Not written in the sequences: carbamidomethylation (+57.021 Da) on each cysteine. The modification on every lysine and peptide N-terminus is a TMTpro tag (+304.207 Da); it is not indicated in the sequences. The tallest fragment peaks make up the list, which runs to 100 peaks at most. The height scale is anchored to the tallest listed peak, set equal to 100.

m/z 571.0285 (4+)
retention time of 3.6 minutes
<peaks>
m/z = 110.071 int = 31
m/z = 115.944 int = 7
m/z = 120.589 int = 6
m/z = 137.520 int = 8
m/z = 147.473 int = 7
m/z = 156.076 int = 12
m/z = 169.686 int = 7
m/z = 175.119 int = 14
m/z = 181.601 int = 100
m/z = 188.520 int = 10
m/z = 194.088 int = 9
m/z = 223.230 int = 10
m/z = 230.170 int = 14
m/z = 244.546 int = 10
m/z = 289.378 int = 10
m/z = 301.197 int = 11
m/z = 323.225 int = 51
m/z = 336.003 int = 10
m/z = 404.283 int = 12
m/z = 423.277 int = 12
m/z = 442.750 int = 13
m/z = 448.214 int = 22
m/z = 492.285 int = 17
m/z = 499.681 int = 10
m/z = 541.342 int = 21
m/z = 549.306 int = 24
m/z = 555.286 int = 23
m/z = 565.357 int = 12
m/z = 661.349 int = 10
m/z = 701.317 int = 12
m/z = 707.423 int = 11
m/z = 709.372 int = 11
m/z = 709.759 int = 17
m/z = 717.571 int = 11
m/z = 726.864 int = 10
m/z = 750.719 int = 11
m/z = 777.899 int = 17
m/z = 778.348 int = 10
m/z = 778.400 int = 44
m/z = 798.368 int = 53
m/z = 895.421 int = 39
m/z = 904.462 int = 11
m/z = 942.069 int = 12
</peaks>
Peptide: VHQGTGVNECPPCAHSAR
Posterior probability: 0.99
Modifications: only the fixed ones
Error: +1.6 ppm
Matched intensity: 35%
Bond coverage: 10 of 17
Organism: Mus musculus
Stretches of unproven order: Q3-G4, T5-G6, E9-C10, C13-A17
Interpreted peaks: 110.071 (imm(H)); 175.119 (y1); 404.283 (b1); 442.750 (b6^2); 448.214 (y8^2); 492.285 (b7^2); 541.342 (b2); 549.306 (b8^2); 701.317 (y6); 778.348 (y14^2); 798.368 (y7); 895.421 (y8)

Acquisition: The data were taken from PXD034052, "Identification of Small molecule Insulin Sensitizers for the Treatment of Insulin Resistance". The analysed material came from Mus musculus. Digestion enzyme: trypsin. Note that the data were acquired on Orbitrap Eclipse with HCD fragmentation.